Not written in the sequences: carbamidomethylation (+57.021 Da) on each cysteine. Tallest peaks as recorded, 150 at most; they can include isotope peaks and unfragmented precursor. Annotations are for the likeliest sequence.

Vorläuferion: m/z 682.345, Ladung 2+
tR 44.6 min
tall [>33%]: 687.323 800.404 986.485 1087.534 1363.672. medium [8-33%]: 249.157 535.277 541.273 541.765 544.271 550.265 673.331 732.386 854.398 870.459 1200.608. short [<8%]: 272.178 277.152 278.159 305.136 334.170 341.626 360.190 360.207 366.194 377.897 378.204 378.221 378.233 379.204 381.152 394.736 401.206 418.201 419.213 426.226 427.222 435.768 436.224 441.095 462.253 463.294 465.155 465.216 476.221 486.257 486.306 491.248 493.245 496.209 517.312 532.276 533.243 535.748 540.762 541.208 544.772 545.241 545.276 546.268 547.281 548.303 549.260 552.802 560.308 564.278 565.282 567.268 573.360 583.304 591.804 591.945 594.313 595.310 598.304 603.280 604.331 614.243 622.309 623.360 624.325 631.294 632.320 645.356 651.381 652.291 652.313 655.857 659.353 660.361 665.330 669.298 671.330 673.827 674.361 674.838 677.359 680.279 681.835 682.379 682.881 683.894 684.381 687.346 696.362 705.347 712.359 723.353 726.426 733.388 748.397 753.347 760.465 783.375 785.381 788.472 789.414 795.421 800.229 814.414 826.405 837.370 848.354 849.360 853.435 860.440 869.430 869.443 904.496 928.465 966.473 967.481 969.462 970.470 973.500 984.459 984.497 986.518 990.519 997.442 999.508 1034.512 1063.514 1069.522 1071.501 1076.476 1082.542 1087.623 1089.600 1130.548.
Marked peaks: a2 (249.157); b2 (277.152); b3-H2O (360.190); b3 (378.204); y4 (436.224); b8-H2O^2 (491.248); y5-NH3 (533.243); y9-NH3^2 (535.748); y9^2 (544.271); y9^2 M+1 (544.772); y9^2 M+2 (545.276); b4-H2O (546.268); y5 (550.265); b4 (564.278); y10-H2O^2 (591.804); b5-H2O (659.353); p-H2O^2 (673.331); p-H2O^2 M+1 (673.827); b5 (677.359); y6 (687.323); y7-NH3 (783.375); y7 (800.404); b6 (814.414); b7 (928.465); y8-NH3 (969.462); y8-NH3 M+1 (970.470); y8 (986.485); b8 (999.508); y9-H2O (1069.522); y9 (1087.534); b9 (1130.548); y10 (1200.608); p (1363.672)
Sequences that fit:
  YITWIHNAMSK (almost certain)
Mods: none; Chemical formula: C63H94N16O16S; Matched intensity: 59%; Cleavages seen: 9 of 10; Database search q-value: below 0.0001; Order not shown by the fragments: S10-K11

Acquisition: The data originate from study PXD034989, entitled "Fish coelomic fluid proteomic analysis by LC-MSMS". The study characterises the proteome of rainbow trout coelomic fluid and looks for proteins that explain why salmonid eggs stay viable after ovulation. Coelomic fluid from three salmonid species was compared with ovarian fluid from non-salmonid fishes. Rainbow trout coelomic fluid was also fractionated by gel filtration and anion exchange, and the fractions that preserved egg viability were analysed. Whole fluids stacked on NuPAGE gel and in-gel trypsin digested; HPLC fractions digested in solution. nanoLC on Aurora C18 column with 120 min (fluids) or 40 min (fractions) gradient, timsTOF Pro PASEF DDA. Cleaved with trypsin. Instrument for these spectra: timsTOF Pro.